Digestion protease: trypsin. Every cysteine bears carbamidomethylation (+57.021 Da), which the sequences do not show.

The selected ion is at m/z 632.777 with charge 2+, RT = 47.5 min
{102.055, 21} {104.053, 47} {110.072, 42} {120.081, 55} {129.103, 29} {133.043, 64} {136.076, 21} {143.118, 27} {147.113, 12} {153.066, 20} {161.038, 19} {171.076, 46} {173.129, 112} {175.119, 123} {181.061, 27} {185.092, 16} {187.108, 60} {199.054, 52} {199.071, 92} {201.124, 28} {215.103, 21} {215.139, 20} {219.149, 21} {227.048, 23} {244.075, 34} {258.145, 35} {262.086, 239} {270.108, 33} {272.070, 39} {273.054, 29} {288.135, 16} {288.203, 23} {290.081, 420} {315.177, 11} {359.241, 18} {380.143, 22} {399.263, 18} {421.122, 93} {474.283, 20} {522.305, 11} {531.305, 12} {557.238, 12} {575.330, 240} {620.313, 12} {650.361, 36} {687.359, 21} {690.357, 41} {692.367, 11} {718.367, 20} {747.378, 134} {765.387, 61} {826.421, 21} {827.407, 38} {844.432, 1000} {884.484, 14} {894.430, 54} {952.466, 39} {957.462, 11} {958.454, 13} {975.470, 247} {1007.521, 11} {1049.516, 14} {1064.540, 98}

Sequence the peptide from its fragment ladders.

Precursor at m/z 632.777 and 2+, hence neutral mass 1263.539 Da.

We read the y series from the C-terminus, starting from water plus a proton (19.018):
y1 175.119: +156.101 = R
y2 288.203: +113.084 = L/I
y3 474.283: +186.080 = W
y4 575.330: +101.047 = T
y5 690.357: +115.027 = D
y6 747.378: +57.021 = G
y7 844.432: +97.054 = P
y8 975.470: +131.038 = M
Intact peptide (MH+) less the final y ion: 289.08 = a gap consistent with C(+57.02) + E

b series, read from the N-terminus, starting from a proton (1.007):
b2 290.081: +289.074 = a gap consistent with C(+57.02) + E
b3 421.122: +131.041 = M

The steps fix [289.074 Da]MPGDTWLR, where a mass stands for residues that they leave open. Mass does not tell L from I, so L stands for either.

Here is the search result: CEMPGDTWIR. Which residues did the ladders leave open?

289.074 Da is C(cam)E, whose residues add up to 289.073.
The whole peptide comes to 1263.538 Da, against 1263.539 measured.

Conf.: 0.99
Interpreted peaks: y1 175.119, y2 288.203, y3 474.283, y4 575.330, y5 690.357, y6 747.378, y7 844.432, y8 975.470, b2 290.081, b3 421.122, y7-H2O 826.421, y7-NH3 827.407, y8-H2O 957.462, y8-NH3 958.454, b2-H2O 272.070, a1 133.043, a2 262.086, PGD internal 270.108, TW internal 288.135, PGDTW internal 557.238, imm. E 102.055, imm. M 104.053